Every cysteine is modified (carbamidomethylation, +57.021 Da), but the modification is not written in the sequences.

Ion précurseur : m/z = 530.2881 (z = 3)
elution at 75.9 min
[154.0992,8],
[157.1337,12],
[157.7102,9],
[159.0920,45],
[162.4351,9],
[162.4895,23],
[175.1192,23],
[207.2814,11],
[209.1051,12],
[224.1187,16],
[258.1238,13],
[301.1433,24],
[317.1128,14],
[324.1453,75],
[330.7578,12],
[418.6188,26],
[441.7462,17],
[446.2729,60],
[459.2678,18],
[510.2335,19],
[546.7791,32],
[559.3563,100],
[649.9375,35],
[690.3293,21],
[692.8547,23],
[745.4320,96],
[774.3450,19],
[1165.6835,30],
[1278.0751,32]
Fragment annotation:
m/z 159.09: Imm-W
m/z 175.12: y1
m/z 209.11: internal HA
m/z 324.15: b2
m/z 441.75: y7++
m/z 446.27: y4
m/z 559.36: y5
m/z 690.33: b6-NH3
m/z 745.43: y6
Sequences that fit:
#1 WHAIAQHWLGLTR (prob. 99%)
PTMs: none | Theoretical neutral mass: 1587.8423 Da | Bond coverage: 6 of 12 | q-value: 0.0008 | Measured neutral mass: 1587.842 Da | Stretches of unproven order: W1-H2, A3-Q6, G10-T12

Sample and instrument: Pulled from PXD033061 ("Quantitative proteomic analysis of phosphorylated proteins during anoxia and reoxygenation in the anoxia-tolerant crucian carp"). The specimen is from Carassius carassius. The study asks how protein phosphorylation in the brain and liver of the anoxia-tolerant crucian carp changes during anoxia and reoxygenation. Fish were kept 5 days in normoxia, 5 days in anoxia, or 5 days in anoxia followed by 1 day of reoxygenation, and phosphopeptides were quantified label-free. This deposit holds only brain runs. Recorded for this sample: material: brain; extract: phosphopeptides (TiO2 enrichment). Protease used: trypsin. MS/MS acquired on Q Exactive.